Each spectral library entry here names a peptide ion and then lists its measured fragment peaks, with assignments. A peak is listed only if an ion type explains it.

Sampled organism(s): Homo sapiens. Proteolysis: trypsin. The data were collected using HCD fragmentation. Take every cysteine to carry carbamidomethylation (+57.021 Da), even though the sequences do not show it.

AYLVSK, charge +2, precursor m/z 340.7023
(129.102, 180) = y1-H2O
(130.086, 57) = y1-NH3
(136.076, 1000) = immonium Y
(147.113, 168) = y1
(185.165, 155) = internal LV-CO
(187.108, 17) = internal VS
(207.113, 999) = a2
(213.160, 88) = internal LV
(216.134, 176) = y2-H2O
(234.145, 794) = y2
(235.108, 207) = b2
(249.160, 87) = internal YL-CO
(277.154, 65) = internal YL
(300.193, 17) = internal LVS
(333.213, 293) = y3
(428.287, 18) = y4-H2O
(446.297, 694) = y4
(609.363, 177) = y5
Estimated probability: 99%

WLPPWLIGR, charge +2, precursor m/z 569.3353
(159.092, 48) = immonium W
(175.120, 12) = y1
(195.114, 12) = internal PP
(232.141, 16) = y2
(272.177, 245) = a2
(284.141, 41) = internal PW
(300.172, 69) = b2
(314.185, 14) = y5-NH3^2+
(322.700, 11) = y5^2+
(345.225, 37) = y3
(371.226, 265) = y6^2+
(381.194, 13) = internal PPW
(397.223, 18) = b3
(419.752, 1000) = y7^2+
(458.310, 89) = y4
(494.278, 24) = b4
(607.362, 10) = internal PPWLI
(644.390, 114) = y5
(741.443, 256) = y6
(821.474, 24) = y7-NH3
(838.496, 546) = y7
Estimated probability: 99%

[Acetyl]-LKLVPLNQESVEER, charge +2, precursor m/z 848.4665
(175.118, 56) = y1
(217.081, 21) = internal ES
(256.200, 25) = a2
(267.169, 28) = b2-NH3
(284.196, 497) = b2
(304.161, 40) = y2
(397.280, 513) = b3
(433.202, 16) = y3
(468.353, 53) = a4
(496.349, 99) = b4
(600.791, 55) = y10^2+
(619.298, 32) = y5
(650.330, 29) = y11^2+
(748.349, 16) = y6
(990.444, 33) = y8
(1103.528, 23) = y9
(1183.566, 27) = y10-NH3
(1200.582, 1000) = y10
(1299.650, 138) = y11
(1412.735, 165) = y12
Estimated probability: 99%

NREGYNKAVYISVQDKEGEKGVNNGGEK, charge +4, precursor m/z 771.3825
(129.102, 491) = y1-H2O
(136.075, 377) = immonium Y
(147.112, 85) = y1
(254.123, 93) = b2-NH3
(271.150, 176) = b2
(422.704, 85) = b7-H2O^2+
(423.201, 94) = b7-NH3^2+
(431.711, 188) = b7^2+
(458.222, 921) = b8-H2O^2+
(467.229, 1000) = b8^2+
(507.749, 76) = y10-NH3^2+
(508.255, 91) = b9-NH3^2+
(516.763, 473) = b9^2+
(592.285, 200) = y17^3+
(598.287, 142) = b10^2+
(600.291, 79) = y12-H2O^2+
(618.277, 306) = y6
(620.279, 421) = b5
(654.836, 84) = b11^2+
(673.335, 276) = y13^2+
(673.841, 290) = y13^2+ M+1
(706.326, 78) = a6
(717.349, 86) = y7
(722.332, 76) = y14-NH3^2+
(727.695, 104) = b19^3+
(730.848, 182) = y14^2+
(734.317, 576) = b6
(757.350, 94) = y8-NH3
(774.369, 619) = y8
(786.363, 218) = y15-NH3^2+
(844.407, 156) = y16^2+
(845.399, 91) = b7-NH3
(862.413, 398) = b7
(879.422, 88) = y17-NH3^2+
(887.929, 752) = y17^2+
(902.462, 167) = y9
(944.478, 384) = y18^2+
(1014.483, 95) = y10-NH3
(1017.494, 239) = b18-H2O^2+
(1017.983, 84) = b18-NH3^2+
(1026.006, 720) = y19^2+
(1026.501, 998) = b18^2+
(1032.508, 91) = b9
(1075.530, 500) = y20^2+
(1088.522, 202) = y11
(1111.063, 249) = y21^2+
(1460.690, 81) = y14
Estimated probability: 99%